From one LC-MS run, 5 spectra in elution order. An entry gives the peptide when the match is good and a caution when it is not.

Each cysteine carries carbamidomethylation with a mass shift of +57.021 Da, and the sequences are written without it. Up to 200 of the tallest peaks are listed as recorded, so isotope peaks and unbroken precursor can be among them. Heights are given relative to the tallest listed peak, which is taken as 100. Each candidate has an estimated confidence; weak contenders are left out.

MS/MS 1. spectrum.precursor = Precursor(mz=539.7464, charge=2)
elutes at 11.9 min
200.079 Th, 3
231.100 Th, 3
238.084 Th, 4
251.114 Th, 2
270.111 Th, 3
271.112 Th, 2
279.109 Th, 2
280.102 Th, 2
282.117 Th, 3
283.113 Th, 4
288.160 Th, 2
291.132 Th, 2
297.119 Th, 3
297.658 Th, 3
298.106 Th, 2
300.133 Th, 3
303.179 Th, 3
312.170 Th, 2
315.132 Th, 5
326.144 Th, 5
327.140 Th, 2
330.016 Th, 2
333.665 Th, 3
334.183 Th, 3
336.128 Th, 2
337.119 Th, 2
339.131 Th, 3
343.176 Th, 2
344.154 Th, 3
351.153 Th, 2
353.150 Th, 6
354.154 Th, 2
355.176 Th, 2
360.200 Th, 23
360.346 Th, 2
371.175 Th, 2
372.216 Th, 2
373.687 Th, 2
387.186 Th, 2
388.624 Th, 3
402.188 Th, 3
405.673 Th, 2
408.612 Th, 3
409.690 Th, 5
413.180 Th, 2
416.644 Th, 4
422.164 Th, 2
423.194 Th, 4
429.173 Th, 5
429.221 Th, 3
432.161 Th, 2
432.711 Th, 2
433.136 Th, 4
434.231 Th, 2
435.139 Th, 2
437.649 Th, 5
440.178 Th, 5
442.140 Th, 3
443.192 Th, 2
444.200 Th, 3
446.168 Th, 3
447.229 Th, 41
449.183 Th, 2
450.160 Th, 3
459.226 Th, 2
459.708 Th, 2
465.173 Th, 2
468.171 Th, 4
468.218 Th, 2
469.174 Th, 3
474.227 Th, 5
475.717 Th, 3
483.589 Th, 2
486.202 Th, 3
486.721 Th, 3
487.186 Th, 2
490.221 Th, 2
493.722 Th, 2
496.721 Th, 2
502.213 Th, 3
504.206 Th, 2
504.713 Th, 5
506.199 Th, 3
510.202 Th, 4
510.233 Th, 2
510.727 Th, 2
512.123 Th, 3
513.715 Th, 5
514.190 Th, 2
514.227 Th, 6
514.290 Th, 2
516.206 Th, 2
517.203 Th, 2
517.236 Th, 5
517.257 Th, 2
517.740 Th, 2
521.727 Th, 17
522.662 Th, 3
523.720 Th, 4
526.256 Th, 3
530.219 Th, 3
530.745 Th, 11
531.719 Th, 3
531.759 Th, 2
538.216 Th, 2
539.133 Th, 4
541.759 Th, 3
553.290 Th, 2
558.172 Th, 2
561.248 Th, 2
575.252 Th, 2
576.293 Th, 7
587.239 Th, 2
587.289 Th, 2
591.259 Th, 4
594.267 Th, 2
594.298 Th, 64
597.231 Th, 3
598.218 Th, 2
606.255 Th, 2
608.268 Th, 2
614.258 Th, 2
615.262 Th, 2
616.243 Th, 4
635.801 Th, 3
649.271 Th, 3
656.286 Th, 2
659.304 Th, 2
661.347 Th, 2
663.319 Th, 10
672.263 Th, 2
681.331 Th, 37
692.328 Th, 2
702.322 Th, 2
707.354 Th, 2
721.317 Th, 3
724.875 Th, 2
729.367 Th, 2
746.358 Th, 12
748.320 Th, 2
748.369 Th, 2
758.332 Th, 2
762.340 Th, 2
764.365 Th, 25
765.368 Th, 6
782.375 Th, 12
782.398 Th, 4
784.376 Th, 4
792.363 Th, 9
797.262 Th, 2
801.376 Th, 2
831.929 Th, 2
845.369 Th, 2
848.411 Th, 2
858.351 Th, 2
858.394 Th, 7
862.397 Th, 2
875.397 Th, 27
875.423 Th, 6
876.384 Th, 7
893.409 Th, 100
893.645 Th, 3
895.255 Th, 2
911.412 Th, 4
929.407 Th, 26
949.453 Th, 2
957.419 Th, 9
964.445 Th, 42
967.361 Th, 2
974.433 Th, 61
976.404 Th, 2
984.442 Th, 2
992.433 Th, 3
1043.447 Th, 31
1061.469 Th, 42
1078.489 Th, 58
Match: NAET[-18.0106]SFSGQR
Chance of being right: 0.85
Protein: TonB-dependent outer membrane receptor (CCNA_01155, A0A0H3C8S1); Position in protein: 664-673
Fragment ions:
297.119	b3-H2O
297.658	y5 2+
298.106	b3-NH3
303.179	y2
315.132	b3
343.176	y3-NH3
360.200	y3
373.687	y7-H2O 2+
429.221	y4-H2O
447.229	y4
468.171	b5-NH3
530.745	parent-H2O 2+
576.293	y5-H2O
594.298	y5
614.258	b6-H2O
663.319	y6-H2O
681.331	y6
746.358	y7-H2O
764.365	y7
765.368	y7 M+1
875.397	y8-H2O
876.384	y8-NH3
893.409	y8
964.445	y9
1078.489	parent

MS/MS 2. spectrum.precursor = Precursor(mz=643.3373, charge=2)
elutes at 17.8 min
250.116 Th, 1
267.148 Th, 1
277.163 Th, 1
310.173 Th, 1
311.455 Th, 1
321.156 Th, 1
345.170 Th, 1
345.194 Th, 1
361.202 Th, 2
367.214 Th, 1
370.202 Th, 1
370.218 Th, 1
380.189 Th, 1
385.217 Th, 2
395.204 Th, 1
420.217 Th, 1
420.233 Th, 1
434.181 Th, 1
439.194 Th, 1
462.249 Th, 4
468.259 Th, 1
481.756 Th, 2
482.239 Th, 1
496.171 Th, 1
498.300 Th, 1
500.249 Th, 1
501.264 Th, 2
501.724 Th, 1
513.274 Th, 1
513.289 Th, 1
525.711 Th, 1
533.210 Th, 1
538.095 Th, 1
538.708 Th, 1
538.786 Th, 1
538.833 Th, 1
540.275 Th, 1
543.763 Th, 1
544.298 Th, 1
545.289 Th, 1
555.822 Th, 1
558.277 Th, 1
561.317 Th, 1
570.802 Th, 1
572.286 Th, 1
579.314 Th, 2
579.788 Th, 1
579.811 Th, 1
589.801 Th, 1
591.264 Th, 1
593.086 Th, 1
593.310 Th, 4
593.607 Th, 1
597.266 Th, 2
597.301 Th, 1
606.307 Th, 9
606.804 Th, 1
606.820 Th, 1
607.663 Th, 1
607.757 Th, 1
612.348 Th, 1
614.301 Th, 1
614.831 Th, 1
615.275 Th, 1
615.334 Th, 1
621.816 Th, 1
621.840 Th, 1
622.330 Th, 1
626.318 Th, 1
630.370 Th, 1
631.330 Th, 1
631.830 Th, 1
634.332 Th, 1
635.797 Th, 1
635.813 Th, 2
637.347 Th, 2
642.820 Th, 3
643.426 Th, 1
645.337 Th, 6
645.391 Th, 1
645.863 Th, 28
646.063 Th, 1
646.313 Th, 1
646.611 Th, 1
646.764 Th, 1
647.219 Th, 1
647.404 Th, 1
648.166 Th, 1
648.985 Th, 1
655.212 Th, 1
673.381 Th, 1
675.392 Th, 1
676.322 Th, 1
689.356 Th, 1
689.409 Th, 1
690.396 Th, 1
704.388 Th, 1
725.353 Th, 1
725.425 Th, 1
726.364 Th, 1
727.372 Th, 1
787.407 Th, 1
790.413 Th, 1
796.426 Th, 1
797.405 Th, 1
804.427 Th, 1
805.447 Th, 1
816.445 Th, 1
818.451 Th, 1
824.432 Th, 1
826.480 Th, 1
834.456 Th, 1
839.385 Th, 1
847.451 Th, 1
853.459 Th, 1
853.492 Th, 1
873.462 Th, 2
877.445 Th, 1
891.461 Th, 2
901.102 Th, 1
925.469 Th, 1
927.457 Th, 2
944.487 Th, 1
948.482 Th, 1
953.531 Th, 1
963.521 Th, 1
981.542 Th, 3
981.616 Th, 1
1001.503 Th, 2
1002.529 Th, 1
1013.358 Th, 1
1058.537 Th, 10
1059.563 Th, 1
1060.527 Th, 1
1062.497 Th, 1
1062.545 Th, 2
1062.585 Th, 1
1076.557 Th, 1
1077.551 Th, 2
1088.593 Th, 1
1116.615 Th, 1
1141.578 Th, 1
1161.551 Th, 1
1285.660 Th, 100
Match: no peptide assigned

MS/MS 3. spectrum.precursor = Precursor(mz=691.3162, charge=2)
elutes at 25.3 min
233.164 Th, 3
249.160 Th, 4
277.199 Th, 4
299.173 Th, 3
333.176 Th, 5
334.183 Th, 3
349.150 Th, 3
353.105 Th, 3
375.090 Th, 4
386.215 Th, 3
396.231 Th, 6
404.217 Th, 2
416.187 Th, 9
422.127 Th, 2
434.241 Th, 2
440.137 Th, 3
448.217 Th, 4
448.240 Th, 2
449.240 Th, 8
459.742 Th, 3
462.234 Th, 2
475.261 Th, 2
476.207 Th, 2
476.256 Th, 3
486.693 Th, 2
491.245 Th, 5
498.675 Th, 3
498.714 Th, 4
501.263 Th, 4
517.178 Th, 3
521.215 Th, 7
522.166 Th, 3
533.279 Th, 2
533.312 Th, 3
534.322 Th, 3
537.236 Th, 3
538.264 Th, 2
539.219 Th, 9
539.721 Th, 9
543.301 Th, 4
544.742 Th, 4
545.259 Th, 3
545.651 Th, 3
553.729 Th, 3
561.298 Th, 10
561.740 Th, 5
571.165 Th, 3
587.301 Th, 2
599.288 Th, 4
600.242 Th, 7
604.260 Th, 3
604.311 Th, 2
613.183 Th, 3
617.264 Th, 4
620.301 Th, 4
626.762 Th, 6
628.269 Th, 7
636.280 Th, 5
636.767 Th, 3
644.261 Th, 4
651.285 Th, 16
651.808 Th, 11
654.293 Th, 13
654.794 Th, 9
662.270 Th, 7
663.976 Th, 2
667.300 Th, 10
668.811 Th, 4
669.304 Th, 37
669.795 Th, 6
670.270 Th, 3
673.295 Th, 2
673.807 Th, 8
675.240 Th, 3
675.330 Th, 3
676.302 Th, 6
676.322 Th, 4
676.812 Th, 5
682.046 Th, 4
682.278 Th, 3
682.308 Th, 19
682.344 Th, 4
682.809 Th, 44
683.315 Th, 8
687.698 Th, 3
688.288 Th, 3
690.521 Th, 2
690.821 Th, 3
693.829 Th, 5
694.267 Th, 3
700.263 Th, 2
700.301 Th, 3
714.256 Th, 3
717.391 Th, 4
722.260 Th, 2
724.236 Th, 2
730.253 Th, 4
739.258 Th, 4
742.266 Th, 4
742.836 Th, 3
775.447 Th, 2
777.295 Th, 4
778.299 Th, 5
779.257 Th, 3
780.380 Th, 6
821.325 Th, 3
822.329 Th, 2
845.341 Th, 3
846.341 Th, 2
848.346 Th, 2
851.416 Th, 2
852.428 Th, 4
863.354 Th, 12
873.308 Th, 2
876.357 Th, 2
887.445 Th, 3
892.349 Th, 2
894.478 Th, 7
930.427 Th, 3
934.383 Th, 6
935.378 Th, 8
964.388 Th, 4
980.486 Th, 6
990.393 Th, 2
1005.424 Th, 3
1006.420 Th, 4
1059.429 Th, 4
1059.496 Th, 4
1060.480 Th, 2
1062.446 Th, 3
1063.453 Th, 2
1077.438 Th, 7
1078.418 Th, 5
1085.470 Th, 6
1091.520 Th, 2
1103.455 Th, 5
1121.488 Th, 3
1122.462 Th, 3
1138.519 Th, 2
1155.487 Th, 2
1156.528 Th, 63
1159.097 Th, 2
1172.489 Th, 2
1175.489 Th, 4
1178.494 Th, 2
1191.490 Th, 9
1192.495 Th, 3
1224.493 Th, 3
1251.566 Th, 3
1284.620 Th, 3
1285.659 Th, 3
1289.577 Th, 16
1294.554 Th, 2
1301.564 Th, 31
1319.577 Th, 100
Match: IFSGGVDYAATEK plus an aluminium ion in place of three protons (+23.958 Da), site not determined
Chance of being right: 0.25
Fragment ions:
233.164	a2
434.241	a5
448.240	y4
462.234	b5
501.263	y5-H2O
533.312	a6
543.301	b6-H2O
561.298	b6
682.278	b7-H2O
682.308	parent-H2O 2+
682.344	y6
682.809	parent-NH3 2+
683.315	parent-NH3 2+ M+1
700.301	b7
821.325	y7
822.329	y7 M+1
845.341	b8-H2O
846.341	b8-H2O M+1
863.354	b8
934.383	b9
1005.424	b10
1006.420	b10 M+1
1103.455	y11-H2O
1121.488	y11

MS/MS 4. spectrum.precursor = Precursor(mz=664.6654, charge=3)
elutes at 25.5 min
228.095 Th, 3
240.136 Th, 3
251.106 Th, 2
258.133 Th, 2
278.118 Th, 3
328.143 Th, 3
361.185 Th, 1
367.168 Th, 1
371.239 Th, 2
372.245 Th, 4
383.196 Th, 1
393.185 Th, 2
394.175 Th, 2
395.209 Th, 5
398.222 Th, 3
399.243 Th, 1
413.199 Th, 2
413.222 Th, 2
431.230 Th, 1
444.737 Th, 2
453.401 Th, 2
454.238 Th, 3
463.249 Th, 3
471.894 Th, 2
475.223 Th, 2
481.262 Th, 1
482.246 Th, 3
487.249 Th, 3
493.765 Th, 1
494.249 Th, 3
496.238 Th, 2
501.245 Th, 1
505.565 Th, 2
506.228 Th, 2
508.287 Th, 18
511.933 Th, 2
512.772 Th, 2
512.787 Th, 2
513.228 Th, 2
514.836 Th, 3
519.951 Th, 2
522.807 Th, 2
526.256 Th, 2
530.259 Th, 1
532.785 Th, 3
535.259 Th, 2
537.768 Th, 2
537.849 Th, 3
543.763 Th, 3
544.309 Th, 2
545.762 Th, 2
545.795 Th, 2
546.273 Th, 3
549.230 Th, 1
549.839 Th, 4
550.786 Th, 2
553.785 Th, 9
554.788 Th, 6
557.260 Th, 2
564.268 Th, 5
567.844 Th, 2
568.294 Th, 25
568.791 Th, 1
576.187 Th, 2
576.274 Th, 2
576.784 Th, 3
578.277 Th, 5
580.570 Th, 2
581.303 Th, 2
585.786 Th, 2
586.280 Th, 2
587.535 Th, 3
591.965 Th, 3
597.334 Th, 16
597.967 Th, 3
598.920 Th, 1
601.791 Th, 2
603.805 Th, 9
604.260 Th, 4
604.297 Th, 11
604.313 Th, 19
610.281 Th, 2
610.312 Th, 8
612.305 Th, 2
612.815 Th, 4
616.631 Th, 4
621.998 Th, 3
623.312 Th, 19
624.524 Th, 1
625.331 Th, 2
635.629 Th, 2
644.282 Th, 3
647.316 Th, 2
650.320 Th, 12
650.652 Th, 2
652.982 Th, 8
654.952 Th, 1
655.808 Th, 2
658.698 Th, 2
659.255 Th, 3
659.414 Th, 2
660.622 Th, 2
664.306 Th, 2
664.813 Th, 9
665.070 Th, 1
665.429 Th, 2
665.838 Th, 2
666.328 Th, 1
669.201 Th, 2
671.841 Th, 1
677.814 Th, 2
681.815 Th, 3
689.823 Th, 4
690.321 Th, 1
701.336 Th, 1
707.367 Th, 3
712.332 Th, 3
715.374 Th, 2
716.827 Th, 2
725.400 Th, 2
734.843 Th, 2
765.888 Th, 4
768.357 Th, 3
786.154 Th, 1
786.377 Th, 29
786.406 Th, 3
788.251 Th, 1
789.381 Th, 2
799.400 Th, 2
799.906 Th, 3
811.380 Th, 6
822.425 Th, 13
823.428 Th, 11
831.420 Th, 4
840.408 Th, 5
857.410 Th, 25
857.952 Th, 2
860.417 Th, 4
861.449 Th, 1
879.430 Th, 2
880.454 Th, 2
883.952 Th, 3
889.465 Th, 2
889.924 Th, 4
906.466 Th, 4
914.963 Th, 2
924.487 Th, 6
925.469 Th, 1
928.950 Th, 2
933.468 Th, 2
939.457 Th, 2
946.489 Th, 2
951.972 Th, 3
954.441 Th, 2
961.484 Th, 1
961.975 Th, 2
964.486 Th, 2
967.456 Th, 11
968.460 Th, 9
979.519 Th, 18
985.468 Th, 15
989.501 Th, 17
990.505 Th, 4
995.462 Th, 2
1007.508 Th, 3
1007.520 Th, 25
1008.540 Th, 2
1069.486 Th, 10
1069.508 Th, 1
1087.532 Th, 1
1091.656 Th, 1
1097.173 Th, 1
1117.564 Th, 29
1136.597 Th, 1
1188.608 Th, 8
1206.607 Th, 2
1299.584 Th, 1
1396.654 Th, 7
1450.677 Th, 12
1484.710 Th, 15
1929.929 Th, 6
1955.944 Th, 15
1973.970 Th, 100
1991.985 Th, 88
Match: LTRPEPET[-18.0106]TQAYDLGYR
Chance of being right: 0.50
Other candidates: LTRPEPETT[-18.0106]QAYDLGYR (confidence 0.20); LTRPEPE[-18.0106]TTQAYDLGYR (confidence 0.20)
Same sequence; the site is what is uncertain.
Protein: TonB-dependent receptor (CCNA_00210, A0A0H3C4Q2); Position in protein: 589-605
Fragment ions under the best match:
371.239	b3
395.209	y3
444.737	b8-H2O 2+
508.287	y4
535.259	y9-NH3 2+
543.763	y9 2+
568.294	b10 2+
568.791	b10 2+ M+1
576.274	y10-H2O 2+
597.334	b5
603.805	b11 2+
610.281	internal-PET[-18.0106]TQA
623.312	y5
689.823	y12-NH3 2+
690.321	y12-NH3 2+ M+1
768.357	y6-H2O
786.377	y6
799.400	b14 2+
799.906	b14 2+ M+1
811.380	y14 2+
857.410	y7
906.466	b8
967.456	y8-H2O
968.460	y8-H2O M+1
979.519	a9
985.468	y8
989.501	b9-H2O
990.505	b9-H2O M+1
1007.520	b9
1069.486	y9-NH3
1117.564	b10-H2O
1188.608	b11-H2O
1206.607	b11
1484.710	b13
1991.985	parent

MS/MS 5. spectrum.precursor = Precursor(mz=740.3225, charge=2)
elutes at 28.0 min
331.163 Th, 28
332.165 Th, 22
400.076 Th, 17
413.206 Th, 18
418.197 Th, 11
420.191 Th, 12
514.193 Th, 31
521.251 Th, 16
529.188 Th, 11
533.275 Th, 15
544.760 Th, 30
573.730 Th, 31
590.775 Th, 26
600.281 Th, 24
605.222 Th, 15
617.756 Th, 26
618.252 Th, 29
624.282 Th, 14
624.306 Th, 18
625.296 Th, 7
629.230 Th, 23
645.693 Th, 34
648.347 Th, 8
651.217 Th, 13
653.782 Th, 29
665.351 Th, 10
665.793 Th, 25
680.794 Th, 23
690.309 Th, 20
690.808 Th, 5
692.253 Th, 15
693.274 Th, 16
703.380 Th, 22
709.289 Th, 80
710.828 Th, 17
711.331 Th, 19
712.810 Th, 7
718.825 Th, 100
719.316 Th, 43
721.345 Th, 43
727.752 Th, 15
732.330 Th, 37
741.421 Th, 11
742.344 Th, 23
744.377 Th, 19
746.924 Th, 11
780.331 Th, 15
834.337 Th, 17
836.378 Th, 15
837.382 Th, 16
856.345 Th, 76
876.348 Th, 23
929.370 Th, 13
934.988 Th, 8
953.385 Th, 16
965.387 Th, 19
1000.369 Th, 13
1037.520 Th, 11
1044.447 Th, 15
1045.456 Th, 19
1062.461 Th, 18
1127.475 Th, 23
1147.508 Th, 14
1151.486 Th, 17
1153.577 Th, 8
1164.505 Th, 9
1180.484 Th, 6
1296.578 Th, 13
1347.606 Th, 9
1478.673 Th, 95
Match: SVEPPNFGSM[+15.9949]SPTN
Chance of being right: 0.99
Protein: TonB dependent receptor (CCNA_03615, A0A0H3CDK2); Position in protein: 465-478; Termini: one end was not made by the enzyme
Fragment ions:
331.163	y3
413.206	b4
418.197	y4
600.281	internal-PPNFGS
624.306	b6
692.253	y7-NH3
709.289	y7
856.345	y8
953.385	y9-NH3
1044.447	b10-H2O
1045.456	b10-H2O M+1
1062.461	b10
1164.505	y11
1347.606	b13

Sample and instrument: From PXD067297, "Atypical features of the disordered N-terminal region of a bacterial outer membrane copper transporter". The sample material stems from Caulobacter vibrioides NA1000. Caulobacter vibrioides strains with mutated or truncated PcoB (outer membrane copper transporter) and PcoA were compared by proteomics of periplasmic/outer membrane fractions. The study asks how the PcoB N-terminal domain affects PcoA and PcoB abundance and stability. Recorded for this sample: strain: NA1000; medium: PYE. Digestion was done with trypsin. Measurements were performed with timsTOF Pro as the instrument.